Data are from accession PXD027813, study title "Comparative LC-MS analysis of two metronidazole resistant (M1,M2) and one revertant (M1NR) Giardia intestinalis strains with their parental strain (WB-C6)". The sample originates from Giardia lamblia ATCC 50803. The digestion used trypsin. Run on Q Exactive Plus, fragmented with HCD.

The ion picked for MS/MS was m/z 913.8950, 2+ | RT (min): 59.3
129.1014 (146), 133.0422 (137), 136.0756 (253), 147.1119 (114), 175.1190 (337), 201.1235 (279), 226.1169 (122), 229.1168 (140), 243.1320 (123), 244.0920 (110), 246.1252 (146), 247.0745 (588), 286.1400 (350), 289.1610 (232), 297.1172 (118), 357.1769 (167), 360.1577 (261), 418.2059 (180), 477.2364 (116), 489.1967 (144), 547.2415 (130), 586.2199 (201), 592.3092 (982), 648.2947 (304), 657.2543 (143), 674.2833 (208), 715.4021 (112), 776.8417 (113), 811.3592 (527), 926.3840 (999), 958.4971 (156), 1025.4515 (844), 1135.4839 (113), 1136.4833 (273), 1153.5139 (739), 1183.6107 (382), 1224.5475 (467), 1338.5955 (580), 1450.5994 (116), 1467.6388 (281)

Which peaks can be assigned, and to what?
y1 +R = 175.1190; y2 +N = 289.1610; y3 +E = 418.2059; y4 +E = 547.2415; y5 +T = 648.2947; y6 +Y = 811.3592; y7 +D = 926.3840; y8 +V = 1025.4515; y9 +Q = 1153.5139; y10 +A = 1224.5475; y11 +N = 1338.5955; y12 +E = 1467.6388; b2 +MD = 247.0745; b3 +I = 360.1577; b4 +E = 489.1967; b6 +NA = 674.2833; y9-NH3 = 1136.4833; y12-NH3 = 1450.5994; b5-NH3 = 586.2199; b6-NH3 = 657.2543; int DI-CO = 201.1235; int DI = 229.1168; int IE = 243.1320; int EN = 244.0920; int IEN = 357.1769; imm Y = 136.0756

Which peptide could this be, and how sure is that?
MDIENAQVDYTEENR
Confidence: confident, 99%

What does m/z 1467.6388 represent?
The annotation at m/z 1467.6388 is y12, which stands for the last 12 residues (ENAQVDYTEENR), charge 1+.

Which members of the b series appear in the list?
b2, b3, b4 and b6.

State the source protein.
riboflavin kinase (GL50803_009698, A8BVC6, Giardia intestinalis), residues 114 to 128.

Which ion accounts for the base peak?
Ion: y7. m/z: 926.3840. Corresponds to the last 7 residues (DYTEENR), charge 1+.